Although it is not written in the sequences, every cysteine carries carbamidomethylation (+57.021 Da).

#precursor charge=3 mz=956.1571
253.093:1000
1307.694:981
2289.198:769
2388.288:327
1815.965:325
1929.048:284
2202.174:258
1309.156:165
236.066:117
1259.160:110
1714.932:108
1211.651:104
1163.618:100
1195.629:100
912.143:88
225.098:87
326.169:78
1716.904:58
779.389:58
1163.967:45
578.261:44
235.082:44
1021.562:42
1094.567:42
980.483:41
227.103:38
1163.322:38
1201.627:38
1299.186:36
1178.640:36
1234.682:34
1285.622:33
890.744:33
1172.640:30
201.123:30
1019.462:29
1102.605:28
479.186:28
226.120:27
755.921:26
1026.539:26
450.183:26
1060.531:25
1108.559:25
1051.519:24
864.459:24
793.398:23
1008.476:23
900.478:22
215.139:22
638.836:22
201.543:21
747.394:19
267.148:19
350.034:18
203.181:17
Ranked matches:
1. DHPEVSCLLTGFLGSILQERPENVR: 90%
Molecular formula: C124H200N36O40S; Calculated mass: 2865.4443 Da; Intensity explained: 75%; Bonds covered: 10 of 24; Protein's organism: Nematostella vectensis; Residues whose order the peaks leave open: D1-H2, G11-F12, L13-R25
Labelled peaks: 755.921 y13^2+, 1714.932 y15, 1815.965 y16, 1929.048 y17, 1021.562 y18^2+, 2202.174 y19, 2289.198 y20, 2388.288 y21, 1259.160 y22^2+, 1307.694 y23^2+, 253.093 b2, 479.186 b4, 578.261 b5, 747.394 y13-17^2+, 1299.186 y23-17^2+, 235.082 b2-18, 225.098 a2, 201.123 int(SI), 215.139 int(LT), 227.103 int(PE), 326.169 int(PEV)

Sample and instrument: Species of origin: Nematostella vectensis. The proteins were cleaved with trypsin. The experiment used Q Exactive as its mass spectrometer. These are deconvoluted peaks, so an ion of higher charge, the precursor included, can appear at its 1+ m/z.